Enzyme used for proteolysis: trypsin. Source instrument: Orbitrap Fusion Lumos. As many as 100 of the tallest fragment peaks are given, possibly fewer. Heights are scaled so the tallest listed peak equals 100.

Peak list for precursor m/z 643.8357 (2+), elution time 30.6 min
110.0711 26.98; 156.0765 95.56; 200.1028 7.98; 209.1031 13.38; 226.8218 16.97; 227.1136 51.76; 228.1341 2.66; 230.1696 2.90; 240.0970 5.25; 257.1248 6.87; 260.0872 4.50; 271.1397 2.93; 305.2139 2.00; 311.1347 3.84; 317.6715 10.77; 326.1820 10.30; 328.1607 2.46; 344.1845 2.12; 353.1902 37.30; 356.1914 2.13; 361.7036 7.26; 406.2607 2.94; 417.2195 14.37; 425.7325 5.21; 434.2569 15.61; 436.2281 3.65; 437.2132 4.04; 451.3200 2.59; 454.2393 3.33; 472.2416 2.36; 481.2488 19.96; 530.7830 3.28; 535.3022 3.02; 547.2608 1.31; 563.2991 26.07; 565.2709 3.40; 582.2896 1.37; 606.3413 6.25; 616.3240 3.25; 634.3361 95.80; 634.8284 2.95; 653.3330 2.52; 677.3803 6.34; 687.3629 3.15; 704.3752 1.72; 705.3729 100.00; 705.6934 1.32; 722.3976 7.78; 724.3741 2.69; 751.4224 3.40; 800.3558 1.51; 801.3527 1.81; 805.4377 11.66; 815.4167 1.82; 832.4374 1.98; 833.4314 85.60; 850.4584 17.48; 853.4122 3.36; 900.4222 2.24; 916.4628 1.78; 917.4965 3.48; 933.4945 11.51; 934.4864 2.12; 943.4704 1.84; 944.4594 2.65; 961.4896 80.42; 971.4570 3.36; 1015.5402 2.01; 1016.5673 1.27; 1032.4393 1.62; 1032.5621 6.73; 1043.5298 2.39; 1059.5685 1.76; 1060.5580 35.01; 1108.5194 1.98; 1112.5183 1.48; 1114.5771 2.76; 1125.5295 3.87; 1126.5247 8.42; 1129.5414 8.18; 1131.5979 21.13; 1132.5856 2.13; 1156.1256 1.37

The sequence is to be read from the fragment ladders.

The uncharged mass of the precursor at m/z 643.8357 (2+) is 1285.657 Da.

Series: y; read from: C-terminus; start: water plus a proton (19.018):
y1 156.0765: +137.0587 = H
y2 227.1136: +71.0371 = A
y3 326.1820: +99.0684 = V
y4 454.2393: +128.0573 = Q
y6 653.3330: +199.0937 = possibly A + Q
y7 724.3741: +71.0411 = A
y8 853.4122: +129.0381 = E
What remains between the final y ion and the whole peptide (MH+)? 433.25 = E with the terminal +304.21

b series, reading in from the N-terminus, initial value a proton (1.007):
b1 434.2569: +433.2496 = E with the terminal +304.21
b2 563.2991: +129.0422 = E
b3 634.3361: +71.0370 = A
b4 705.3729: +71.0368 = A
b5 833.4314: +128.0585 = Q
b6 961.4896: +128.0582 = Q
b7 1060.5580: +99.0684 = V
b8 1131.5979: +71.0399 = A
Subtract the last b ion from the whole peptide (MH+, less water): 137.06 = H

The peptide comes out as [TMTpro]-EEAAQQVAH, calculated mass 1285.659 Da.

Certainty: high, 99%
Labelled peaks:
705.37  b_4
634.34  b_3
156.08  y_1
833.43  b_5
961.49  b_6
227.11  y_2
1060.56  b_7
110.07  imm(H)
563.30  b_2
1131.60  b_8
434.26  b_1
209.10  y_2-H2O
805.44  a_5
933.49  a_6
326.18  y_3
200.10  int. AQ
257.12  int. QQ
1032.56  a_7
677.38  a_4
606.34  a_3
437.21  y_4-NH3
436.23  y_4-H2O
565.27  y_5-NH3
853.41  y_8
454.24  y_4
616.32  b_3-H2O
687.36  b_4-H2O
535.30  a_2
634.83  precursor-H2O²⁺
406.26  a_1
271.14  int. AAQ
1114.58  b_8-NH3
724.37  y_7
228.13  int. QV
944.46  b_6-NH3
653.33  y_6
328.16  int. AQQ
1043.53  b_7-NH3
356.19  int. QQV
305.21  intact tag
943.47  b_6-H2O
815.42  b_5-H2O